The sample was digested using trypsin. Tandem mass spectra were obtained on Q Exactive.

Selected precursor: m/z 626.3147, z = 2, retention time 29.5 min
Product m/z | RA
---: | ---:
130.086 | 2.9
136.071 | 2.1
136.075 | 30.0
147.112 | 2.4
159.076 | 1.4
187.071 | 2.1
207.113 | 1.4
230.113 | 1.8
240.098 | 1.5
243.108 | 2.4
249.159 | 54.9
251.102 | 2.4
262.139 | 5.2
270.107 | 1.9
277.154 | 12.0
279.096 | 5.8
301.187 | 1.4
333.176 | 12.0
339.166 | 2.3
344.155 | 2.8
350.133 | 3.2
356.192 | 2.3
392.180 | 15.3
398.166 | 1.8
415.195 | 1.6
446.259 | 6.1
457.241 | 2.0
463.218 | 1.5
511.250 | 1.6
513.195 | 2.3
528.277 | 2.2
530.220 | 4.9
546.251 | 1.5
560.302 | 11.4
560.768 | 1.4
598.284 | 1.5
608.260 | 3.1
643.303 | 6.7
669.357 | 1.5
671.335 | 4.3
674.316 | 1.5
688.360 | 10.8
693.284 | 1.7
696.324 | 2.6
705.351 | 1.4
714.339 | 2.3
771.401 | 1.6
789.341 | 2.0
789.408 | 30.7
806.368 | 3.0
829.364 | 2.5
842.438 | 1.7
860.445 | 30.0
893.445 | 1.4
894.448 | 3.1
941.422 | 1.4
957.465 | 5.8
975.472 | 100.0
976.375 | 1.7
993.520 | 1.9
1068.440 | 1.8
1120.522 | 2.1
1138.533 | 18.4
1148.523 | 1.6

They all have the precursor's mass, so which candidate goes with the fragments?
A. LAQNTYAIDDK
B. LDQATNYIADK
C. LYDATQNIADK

Choose C, LYDATQNIADK. How many b and y ions match? 4 for A, 7 for B and 14 for C.

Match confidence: 99%
Explained peaks: y1-NH3 (130.086), imm(Y) (136.075), y1 (147.112), int. DA-CO (159.076), int. DA (187.071), int. TQ (230.113), int. QN (243.108), a2 (249.159), int. YD-CO (251.102), y2 (262.139), b2 (277.154), int. YD (279.096), y3 (333.176), int. TQN (344.155), int. YDA (350.133), int. QNI (356.192), b3 (392.180), int. ATQN (415.195), y4 (446.259), int. TQNI (457.241), b4 (463.218), b5-H2O (546.251), y5 (560.302), y10-H2O++ (560.768), y6-NH3 (671.335), b6-H2O (674.316), y6 (688.360), y7-H2O (771.401), b7-NH3 (789.341), y7 (789.408), b7 (806.368), y8-H2O (842.438), y8 (860.445), y9-H2O (957.465), y9 (975.472), y10-H2O (1120.522), y10 (1138.533)